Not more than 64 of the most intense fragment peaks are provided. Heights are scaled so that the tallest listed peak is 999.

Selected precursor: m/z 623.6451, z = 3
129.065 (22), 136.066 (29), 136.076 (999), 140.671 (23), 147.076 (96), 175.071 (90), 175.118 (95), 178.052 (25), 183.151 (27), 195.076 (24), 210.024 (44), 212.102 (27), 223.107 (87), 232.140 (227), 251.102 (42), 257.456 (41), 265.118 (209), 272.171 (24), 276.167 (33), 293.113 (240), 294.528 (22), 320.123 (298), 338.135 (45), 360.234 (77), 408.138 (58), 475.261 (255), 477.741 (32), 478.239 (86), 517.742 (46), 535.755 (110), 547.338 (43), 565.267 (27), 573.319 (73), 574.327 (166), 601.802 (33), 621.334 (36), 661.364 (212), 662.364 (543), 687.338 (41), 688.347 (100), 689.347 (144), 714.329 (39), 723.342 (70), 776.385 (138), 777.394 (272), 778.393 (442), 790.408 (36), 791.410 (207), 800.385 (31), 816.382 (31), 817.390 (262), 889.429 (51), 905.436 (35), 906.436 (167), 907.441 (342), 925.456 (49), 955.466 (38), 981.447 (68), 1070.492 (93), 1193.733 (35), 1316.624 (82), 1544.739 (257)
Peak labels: 175.118 = y1 +R | 573.319 = y4 +QNR | 688.347 = y5 +D | 601.802 = y10²⁺ | 1316.624 = y11 +N | 723.342 = y12²⁺ +E | 1544.739 = y13 +V | 212.102 = b2 +NP | 714.329 = y12-H2O²⁺ | 195.076 = b2-NH3
Top candidate: NPIVENGTLQDDQNRR
Estimated probability: 0.90
Matched intensity: 11%
Bond coverage: 8 of 15
Residues the ladder does not order: N1-P2, G7-D11, Q13-R15

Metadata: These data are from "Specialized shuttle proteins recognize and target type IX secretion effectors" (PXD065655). The biological material was derived from Flavobacterium johnsoniae. Protease for the digest: trypsin. Recorded on Q Exactive Plus. These are deconvoluted peaks, so an ion of higher charge, the precursor included, can appear at its 1+ m/z.